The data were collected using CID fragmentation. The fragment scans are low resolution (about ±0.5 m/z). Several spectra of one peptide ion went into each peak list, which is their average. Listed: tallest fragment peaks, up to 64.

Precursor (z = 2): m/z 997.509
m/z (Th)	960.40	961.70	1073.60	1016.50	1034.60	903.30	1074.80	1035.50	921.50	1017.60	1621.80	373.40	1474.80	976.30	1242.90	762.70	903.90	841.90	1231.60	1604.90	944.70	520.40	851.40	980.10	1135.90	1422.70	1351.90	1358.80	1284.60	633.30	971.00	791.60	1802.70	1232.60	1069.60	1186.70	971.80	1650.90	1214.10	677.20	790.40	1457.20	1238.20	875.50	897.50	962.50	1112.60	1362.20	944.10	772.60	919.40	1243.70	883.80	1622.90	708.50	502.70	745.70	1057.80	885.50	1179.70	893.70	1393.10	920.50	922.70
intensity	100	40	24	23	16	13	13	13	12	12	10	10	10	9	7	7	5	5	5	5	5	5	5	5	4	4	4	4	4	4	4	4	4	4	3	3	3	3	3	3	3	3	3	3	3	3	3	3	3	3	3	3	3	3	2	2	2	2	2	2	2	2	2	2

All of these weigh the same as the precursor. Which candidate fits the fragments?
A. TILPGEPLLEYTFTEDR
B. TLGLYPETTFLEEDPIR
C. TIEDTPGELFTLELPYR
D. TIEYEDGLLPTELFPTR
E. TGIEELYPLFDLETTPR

D. Matching the b and y ions to the spectrum gives 3 for A, 2 for B, 3 for C, 15 for D and 5 for E.

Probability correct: 0.99
Peak annotations: 373.40 -> y3, 520.40 -> y4, 633.30 -> y5, 790.40 -> b7-H2O, 903.30 -> b8-H2O, 921.50 -> b8, 960.40 -> y8, 1016.50 -> b9-H2O, 1017.60 -> b9-H2O M+1, 1034.60 -> b9, 1035.50 -> b9 M+1, 1073.60 -> y9, 1186.70 -> y10, 1358.80 -> y12, 1474.80 -> b13, 1621.80 -> b14, 1622.90 -> b14 M+1, 1650.90 -> y14